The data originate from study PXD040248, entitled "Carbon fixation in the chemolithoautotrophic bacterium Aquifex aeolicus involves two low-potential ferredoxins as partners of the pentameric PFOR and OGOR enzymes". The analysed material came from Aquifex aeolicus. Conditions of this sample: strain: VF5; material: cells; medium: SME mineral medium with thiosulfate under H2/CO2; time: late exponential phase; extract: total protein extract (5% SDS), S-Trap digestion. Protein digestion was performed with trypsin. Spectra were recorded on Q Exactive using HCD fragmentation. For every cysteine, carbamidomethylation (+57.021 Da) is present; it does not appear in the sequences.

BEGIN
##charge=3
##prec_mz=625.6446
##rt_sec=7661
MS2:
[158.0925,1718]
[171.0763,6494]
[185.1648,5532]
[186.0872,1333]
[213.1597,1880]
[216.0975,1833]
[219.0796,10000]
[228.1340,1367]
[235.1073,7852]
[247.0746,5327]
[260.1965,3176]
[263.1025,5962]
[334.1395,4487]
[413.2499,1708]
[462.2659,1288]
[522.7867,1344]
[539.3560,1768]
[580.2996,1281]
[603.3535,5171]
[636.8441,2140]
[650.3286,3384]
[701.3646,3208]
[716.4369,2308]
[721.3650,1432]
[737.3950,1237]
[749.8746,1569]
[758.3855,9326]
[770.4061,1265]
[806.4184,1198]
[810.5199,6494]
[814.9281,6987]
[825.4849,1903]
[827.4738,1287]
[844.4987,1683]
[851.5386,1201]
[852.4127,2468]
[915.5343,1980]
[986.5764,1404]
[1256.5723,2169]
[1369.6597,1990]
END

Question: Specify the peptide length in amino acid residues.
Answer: 16 amino acid residues.

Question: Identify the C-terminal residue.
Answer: Residue: lysine (K).

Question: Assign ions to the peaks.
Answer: 260.1965 (y2 +LK); 522.7867 (y9++); 580.2996 (y10++ +D); 636.8441 (y11++ +L); 701.3646 (y12++ +E); 758.3855 (y13++ +N); 814.9281 (y14++ +L); 247.0746 (b2 +DM); 749.8746 (y13-NH3++); 806.4184 (y14-NH3++); 219.0796 (a2)

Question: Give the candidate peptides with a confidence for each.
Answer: DMLNELDAERGEELLK [confident, 99%]